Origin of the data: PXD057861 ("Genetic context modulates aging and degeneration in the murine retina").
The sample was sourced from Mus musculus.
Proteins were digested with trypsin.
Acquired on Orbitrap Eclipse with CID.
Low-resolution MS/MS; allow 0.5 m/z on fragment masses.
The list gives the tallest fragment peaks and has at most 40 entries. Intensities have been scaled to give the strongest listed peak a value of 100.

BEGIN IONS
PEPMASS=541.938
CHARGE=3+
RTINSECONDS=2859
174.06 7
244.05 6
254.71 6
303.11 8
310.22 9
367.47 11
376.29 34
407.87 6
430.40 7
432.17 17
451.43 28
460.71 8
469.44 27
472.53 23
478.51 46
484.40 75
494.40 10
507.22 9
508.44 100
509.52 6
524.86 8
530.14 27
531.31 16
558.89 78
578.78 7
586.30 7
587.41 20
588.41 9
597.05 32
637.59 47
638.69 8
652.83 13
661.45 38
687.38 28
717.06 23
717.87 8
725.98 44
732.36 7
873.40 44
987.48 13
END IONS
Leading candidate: [Acetyl]-MEEVRGENEGK[TMTpro]
Reliability: confident
Elemental formula: C60[13C]7H111N17[15N]2O25S
Theoretical neutral mass: 1622.7895 Da
Intensity explained: 75%
Backbone bonds with an ion: 8 of 10
Order taken from the database: V4-R5, G6-E7
Annotated peaks: y1 (451.43) | y2 (508.44) | y2^2 (254.71) | y3 (637.59) | y4^2 (376.29) | y6^2 (469.44) | y8^2 (597.05) | y9^2 (661.45) | y10^2 (725.98) | y10^3 (484.40) | b1 (174.06) | b2 (303.11) | b3 (432.17) | b5 (687.38) | b7 (873.40) | b8 (987.48) | b8^2 (494.40) | b9^2 (558.89) | b10^2 (587.41) | y10-H2O^2 (717.06) | y2 isotope (509.52) | y3 isotope (638.69)